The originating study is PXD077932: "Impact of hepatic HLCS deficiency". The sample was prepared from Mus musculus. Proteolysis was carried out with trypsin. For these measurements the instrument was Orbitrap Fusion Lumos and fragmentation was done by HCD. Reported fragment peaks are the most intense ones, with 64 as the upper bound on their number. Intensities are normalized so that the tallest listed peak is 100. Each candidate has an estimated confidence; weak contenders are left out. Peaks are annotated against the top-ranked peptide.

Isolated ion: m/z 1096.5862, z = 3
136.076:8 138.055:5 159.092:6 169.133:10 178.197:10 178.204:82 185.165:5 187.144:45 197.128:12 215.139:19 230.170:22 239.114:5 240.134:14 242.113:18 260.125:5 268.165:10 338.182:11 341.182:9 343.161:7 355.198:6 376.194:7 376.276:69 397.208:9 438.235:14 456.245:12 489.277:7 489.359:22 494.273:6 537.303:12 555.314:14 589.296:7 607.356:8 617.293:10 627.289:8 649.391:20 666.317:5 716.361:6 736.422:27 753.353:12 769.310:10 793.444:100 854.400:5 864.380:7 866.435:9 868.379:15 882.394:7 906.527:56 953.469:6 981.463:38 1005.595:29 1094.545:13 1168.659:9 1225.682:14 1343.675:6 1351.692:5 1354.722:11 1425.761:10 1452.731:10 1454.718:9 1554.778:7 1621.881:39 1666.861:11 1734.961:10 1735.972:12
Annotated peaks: 376.276 = y1 +K[TMT6plex] | 489.359 = y2 +I | 649.391 = y3 +C[Carbamidomethyl] | 736.422 = y4 +S | 793.444 = y5 +G | 906.527 = y6 +I | 1005.595 = y7 +V | 1168.659 = y8 +Y | 1225.682 = y9 +G | 1354.722 = y10 +E | 1425.761 = y11 +A | 1621.881 = y13 +PV | 1734.961 = y14 +I | 215.139 = b2 +TL | 1454.718 = b15 | 1666.861 = b17 +VI | 197.128 = b2-H2O | 355.198 = b4-H2O | 456.245 = b5-H2O | 555.314 = b6-H2O | 187.144 = a2 | 239.114 = internal TH | 242.113 = internal TGT-H2O | 260.125 = internal TGT | 268.165 = internal PVA | 338.182 = internal VTH | 397.208 = internal PVAE | 617.293 = internal PVAEGY | 136.076 = Imm-Y | 230.170 = cleaved tag | 1735.972 = y14 13C
Suggested sequence: TLTGTVIDSGDGVTHVIPVAEGYVIGSC[Carbamidomethyl]IK[TMT6plex]
Estimated confidence: 0.99
Molecular formula: C142[13C]4H240N35[15N]O47S | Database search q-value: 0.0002 | From protein: Actin-related protein 3 (Actr3, Q99JY9) | Residues: 162-191 | Measured neutral mass: 3286.737 Da | Order not shown by the fragments: T1-L2, T3-H15, P18-V19